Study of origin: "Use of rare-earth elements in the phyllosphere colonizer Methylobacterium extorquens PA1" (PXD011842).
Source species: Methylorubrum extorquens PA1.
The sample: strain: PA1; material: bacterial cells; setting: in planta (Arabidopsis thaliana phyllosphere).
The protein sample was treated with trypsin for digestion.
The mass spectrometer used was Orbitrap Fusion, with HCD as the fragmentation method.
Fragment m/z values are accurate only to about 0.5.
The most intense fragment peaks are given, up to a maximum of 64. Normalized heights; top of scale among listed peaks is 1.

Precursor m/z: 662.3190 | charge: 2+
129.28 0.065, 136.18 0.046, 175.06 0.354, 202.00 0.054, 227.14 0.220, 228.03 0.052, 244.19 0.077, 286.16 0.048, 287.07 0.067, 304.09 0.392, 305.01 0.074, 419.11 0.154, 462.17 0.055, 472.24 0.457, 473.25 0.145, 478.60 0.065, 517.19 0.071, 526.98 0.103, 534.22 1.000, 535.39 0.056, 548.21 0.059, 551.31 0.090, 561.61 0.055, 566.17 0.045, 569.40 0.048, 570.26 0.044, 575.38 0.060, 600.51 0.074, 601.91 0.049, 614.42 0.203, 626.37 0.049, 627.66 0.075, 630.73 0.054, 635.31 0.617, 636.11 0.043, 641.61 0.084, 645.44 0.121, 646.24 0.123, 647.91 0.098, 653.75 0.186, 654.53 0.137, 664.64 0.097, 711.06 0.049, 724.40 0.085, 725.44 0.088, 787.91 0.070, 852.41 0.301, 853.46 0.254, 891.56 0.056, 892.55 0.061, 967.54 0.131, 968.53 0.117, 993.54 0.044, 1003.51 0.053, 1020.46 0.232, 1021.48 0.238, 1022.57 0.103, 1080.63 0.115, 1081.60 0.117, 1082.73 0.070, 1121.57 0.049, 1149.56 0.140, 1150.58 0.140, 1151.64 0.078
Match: SRIDQYQEER
Probability: 0.99
Modifications: none
Calculated monoisotopic mass: 1322.6215 Da
Precursor error: +1.5 ppm
Intensity explained: 36%
Bond coverage: 7 of 9
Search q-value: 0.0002
Protein: Cyclic nucleotide-binding domain-containing protein (eshA, A0A1P8QJB3)
Precursor neutral mass: 1322.623 Da
Ion assignments: 136.18 (immonium Y), 175.06 (y1+), 227.14 (b2-NH3+), 244.19 (b2+), 286.16 (y2-H2O+), 287.07 (y2-NH3+), 304.09 (y2+), 472.24 (b4+), 473.25 (b4+ iso1), 600.51 (b5+), 724.40 (y5+), 852.41 (y6+), 891.56 (b7+), 967.54 (y7+), 1003.51 (b8-NH3+), 1020.46 (b8+), 1080.63 (y8+), 1121.57 (a9+), 1149.56 (b9+)